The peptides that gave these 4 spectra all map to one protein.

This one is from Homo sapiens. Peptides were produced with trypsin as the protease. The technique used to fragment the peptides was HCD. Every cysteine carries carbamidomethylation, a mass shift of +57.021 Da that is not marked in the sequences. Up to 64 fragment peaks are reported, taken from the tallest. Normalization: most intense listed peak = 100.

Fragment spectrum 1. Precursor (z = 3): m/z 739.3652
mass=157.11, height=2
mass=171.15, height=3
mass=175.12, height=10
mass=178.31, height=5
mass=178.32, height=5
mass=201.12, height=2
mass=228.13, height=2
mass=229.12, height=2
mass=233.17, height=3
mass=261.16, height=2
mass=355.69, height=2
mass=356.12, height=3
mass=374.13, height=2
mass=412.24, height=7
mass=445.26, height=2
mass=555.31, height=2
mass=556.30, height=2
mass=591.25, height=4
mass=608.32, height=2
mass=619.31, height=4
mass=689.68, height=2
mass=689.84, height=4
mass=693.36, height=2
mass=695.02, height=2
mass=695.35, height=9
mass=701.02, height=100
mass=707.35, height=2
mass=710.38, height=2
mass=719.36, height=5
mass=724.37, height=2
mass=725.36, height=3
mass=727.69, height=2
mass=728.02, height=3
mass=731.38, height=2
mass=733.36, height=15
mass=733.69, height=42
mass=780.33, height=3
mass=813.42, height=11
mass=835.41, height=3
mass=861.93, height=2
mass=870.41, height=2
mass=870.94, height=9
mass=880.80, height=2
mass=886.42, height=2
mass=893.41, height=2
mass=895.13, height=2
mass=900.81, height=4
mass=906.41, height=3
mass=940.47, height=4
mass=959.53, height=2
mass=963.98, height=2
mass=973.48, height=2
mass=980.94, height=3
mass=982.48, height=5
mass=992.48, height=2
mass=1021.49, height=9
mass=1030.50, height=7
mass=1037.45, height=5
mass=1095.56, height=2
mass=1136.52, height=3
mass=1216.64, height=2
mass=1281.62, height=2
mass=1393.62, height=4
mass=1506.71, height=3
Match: DGFRDFPAMVQELHQGGRR (confidence 99%)
Fragment matches:
y1-H2O	157.11
y1	175.12
internal-VQ	228.13
y6^2	355.69
y7^2	412.24
y4	445.26
y5-NH3	556.30
b5	591.25
y6-NH3	693.36
y18^3	701.02
y6	710.38
y13-NH3^2	731.38
precursor-H2O^3	733.36
precursor-NH3^3	733.69
y14^2	813.42
y15-H2O^2	861.93
y15^2	870.94
b15^2	886.42
b8	906.41
y16-NH3^2	940.47
b18^2	1021.49
b9	1037.45
b10	1136.52
b12	1393.62
b13	1506.71

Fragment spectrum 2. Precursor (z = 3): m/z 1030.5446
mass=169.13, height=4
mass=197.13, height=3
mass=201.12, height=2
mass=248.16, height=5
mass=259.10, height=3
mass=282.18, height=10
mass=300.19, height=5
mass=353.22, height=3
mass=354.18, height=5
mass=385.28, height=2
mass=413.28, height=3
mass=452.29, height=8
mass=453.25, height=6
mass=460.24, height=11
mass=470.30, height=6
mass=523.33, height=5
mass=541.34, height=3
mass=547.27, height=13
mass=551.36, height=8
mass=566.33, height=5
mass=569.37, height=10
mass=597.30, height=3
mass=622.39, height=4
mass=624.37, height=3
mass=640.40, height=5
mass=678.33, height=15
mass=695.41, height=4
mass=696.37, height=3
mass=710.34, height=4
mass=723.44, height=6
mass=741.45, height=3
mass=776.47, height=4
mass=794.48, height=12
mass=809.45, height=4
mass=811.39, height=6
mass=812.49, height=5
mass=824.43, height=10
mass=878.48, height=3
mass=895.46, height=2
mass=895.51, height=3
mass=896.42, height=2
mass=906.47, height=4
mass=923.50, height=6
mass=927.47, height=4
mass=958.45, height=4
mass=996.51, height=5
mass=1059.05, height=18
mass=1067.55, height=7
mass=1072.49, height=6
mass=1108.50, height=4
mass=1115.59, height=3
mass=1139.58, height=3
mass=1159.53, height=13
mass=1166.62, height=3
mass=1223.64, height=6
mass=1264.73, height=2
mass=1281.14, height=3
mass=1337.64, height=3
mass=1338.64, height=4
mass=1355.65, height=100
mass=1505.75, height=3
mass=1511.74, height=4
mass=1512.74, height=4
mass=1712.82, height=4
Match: VTVLGVATAPQQVLSNGVPVSNFTYSPDTK (confidence 99%)
Fragment matches:
internal-VP-CO	169.13
internal-VP	197.13
b2	201.12
y2	248.16
internal-SNG	259.10
b3-H2O	282.18
b3	300.19
internal-GVPV	353.22
internal-PQQ	354.18
a4	385.28
b4	413.28
b5-H2O	452.29
internal-PQQV	453.25
y4	460.24
b5	470.30
y5	547.27
b6-H2O	551.36
internal-PQQVL	566.33
b6	569.37
b7-H2O	622.39
b7	640.40
y12^2	678.33
y6	710.34
b8-H2O	723.44
b8	741.45
b9-H2O	794.48
y7	811.39
b9	812.49
y8	958.45
y9	1072.49
y21^2	1139.58
y10	1159.53
b13	1264.73
y12-H2O	1337.64
y12-NH3	1338.64
y12	1355.65
y14	1511.74
y14 iso1	1512.74
y16	1712.82

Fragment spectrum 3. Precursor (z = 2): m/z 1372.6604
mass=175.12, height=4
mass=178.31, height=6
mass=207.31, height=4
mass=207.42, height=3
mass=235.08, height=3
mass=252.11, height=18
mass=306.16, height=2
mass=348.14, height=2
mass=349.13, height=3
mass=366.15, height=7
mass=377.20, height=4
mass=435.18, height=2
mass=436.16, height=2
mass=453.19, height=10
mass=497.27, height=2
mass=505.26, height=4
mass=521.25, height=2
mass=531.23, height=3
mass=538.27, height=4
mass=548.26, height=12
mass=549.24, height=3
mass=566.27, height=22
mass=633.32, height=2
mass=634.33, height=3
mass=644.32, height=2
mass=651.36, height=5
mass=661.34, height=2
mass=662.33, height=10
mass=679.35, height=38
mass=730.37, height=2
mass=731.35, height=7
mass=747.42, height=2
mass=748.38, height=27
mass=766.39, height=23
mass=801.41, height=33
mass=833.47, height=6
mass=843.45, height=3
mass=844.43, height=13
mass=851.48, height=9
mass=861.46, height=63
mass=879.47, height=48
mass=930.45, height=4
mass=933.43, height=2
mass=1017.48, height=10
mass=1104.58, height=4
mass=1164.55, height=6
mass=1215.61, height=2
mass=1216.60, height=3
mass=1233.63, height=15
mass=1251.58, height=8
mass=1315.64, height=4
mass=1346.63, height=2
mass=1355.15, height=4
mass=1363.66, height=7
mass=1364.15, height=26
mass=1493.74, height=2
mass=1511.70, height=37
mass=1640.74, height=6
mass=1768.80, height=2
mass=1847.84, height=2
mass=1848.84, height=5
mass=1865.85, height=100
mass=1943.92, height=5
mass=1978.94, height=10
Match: NHNSLLSLPQEPYSFSEPAQQAMR (confidence 99%)
Fragment matches:
y1	175.12
b2-NH3	235.08
b2	252.11
y2	306.16
b3-H2O	348.14
b3-NH3	349.13
b3	366.15
y3	377.20
b4-H2O	435.18
b4-NH3	436.16
b4	453.19
y4	505.26
a5	538.27
b5-H2O	548.26
b5-NH3	549.24
b5	566.27
y5	633.32
a6	651.36
b6-H2O	661.34
b6-NH3	662.33
b6	679.35
b7-H2O	748.38
b7	766.39
y7	801.41
a8	851.48
b8-H2O	861.46
b8	879.47
y8	930.45
y16^2	933.43
y9	1017.48
b10	1104.58
y10	1164.55
b11-H2O	1215.61
b11-NH3	1216.60
b11	1233.63
y11	1251.58
y23^2	1315.64
precursor-H2O^2	1363.66
precursor-NH3^2	1364.15
b13	1493.74
y13	1511.70
y14	1640.74
y15	1768.80
y16-H2O	1847.84
y16-NH3	1848.84
y16	1865.85
b17	1943.92
y17	1978.94

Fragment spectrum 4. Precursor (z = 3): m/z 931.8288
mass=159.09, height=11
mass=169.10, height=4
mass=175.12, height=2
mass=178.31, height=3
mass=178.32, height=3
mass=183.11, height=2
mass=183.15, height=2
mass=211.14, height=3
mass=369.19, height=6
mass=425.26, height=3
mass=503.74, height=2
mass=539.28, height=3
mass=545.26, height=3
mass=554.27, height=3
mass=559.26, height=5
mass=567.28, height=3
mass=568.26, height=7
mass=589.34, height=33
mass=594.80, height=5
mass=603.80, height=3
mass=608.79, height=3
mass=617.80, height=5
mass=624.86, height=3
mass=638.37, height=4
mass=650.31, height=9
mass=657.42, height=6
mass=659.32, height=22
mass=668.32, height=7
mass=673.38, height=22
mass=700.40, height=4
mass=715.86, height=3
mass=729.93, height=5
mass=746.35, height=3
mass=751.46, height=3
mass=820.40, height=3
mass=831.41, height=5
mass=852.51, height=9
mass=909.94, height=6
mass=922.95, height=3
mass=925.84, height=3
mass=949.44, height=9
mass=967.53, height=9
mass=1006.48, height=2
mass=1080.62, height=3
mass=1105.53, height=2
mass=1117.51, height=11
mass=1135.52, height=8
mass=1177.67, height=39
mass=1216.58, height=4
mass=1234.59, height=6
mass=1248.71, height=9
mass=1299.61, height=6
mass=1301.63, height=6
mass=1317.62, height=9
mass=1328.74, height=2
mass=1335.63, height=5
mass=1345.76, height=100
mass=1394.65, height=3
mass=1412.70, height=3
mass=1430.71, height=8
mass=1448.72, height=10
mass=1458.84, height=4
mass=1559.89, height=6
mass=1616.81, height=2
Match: EPAIHSEGQWVTLPAPLDTINVHLR (confidence 99%)
Fragment matches:
imm. W	159.09
internal-PA	169.10
y1	175.12
internal-LP-CO	183.15
internal-LP	211.14
y3	425.26
b10-H2O^2	559.26
b10^2	568.26
y10^2	589.34
b11-H2O^2	608.79
b11^2	617.80
y11^2	624.86
y5	638.37
b12-H2O^2	659.32
b12^2	668.32
y12^2	673.38
b13-H2O^2	715.86
y13^2	729.93
b7-H2O	746.35
y6	751.46
y7	852.51
b9	949.44
y8	967.53
y9	1080.62
b10-H2O	1117.51
b10	1135.52
y10	1177.67
b11-H2O	1216.58
b11	1234.59
y11	1248.71
b12-H2O	1317.62
y12-NH3	1328.74
b12	1335.63
y12	1345.76
b13-H2O	1430.71
b13	1448.72
y13	1458.84
y14	1559.89
b15	1616.81

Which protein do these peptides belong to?
Lysosomal alpha-glucosidase (GAA, P10253).

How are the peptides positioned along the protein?
DGFRDFPAMVQELHQGGRR (419-437), NHNSLLSLPQEPYSFSEPAQQAMR (673-696), EPAIHSEGQWVTLPAPLDTINVHLR (795-819), VTVLGVATAPQQVLSNGVPVSNFTYSPDTK (904-933).

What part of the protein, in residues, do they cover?
They cover 98 of 952 residues (10%).